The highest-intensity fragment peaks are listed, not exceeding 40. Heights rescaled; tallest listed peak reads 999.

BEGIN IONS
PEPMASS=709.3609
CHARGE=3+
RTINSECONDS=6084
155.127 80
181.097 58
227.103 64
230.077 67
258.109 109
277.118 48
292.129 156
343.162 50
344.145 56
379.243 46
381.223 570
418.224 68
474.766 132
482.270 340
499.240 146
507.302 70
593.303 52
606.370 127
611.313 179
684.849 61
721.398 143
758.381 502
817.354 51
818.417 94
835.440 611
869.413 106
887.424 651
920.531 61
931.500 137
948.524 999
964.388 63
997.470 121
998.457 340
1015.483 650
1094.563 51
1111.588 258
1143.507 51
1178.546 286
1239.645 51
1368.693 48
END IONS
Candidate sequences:
* K(+8)LEQVDNLYQEFETPEK(+8) (99%)
PTMs: a heavy SILAC label on K1 and a heavy SILAC label on K17; Elemental formula: C82[13C]12H144N18[15N]4O33; Mass error: +2.8 ppm; Intensity explained: 96%; Precursor neutral mass: 2125.061 Da; Stretches of unproven order: K1-E3, P15-E16
Ion assignments:
y1 +K(+8): 155.13
y3 +PE: 381.22
y4 +T: 482.27
y5 +E: 611.31
y6 +F: 758.38
y7 +E: 887.42
y8 +Q: 1015.48
y9 +Y: 1178.55
b3 +K(+8)LE: 379.24
b4 +Q: 507.30
b5 +V: 606.37
b6 +D: 721.40
b7 +N: 835.44
b7²⁺: 418.22
b8 +L: 948.52
b8²⁺: 474.77
b9 +Y: 1111.59
b10 +Q: 1239.65
b11 +E: 1368.69
b11²⁺: 684.85
y5-H2O: 593.30
y7-H2O: 869.41
y8-H2O: 997.47
y8-NH3: 998.46
y8-H2O²⁺: 499.24
b7-NH3: 818.42
b8-NH3: 931.50
b9-NH3: 1094.56
a8: 920.53
internal-PE: 227.10
internal-DN: 230.08
internal-EQ: 258.11
internal-EF: 277.12
internal-YQ: 292.13
internal-QVD: 343.16

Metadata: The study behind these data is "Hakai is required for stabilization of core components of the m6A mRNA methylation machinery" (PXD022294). The analysed material came from Drosophila melanogaster. Digestion was done with trypsin. These are HCD spectra acquired on Q Exactive Plus.